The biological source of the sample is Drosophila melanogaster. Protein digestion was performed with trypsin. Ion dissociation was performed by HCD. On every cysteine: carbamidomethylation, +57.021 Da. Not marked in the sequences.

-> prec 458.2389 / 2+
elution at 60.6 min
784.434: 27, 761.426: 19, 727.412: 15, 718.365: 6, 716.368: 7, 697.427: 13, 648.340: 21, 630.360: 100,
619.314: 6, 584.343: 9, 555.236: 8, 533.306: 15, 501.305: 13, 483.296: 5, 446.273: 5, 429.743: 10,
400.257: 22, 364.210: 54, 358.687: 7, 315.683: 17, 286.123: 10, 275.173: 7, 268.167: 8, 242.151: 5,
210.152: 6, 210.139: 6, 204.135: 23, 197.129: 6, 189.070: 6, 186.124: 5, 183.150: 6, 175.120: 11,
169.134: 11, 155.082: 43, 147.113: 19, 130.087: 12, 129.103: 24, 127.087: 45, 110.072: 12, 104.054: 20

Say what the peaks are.
imm M 104.054, int. GP-CO 127.087, int. GP 155.082, y1 175.120, b2 189.070, b3 286.123, y6^2+ 315.683, y7^2+ 364.210, y4 446.273, y5 533.306, y6 630.360, y7 727.412, y8 784.434

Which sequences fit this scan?
MGPPSSAIR, probability 0.90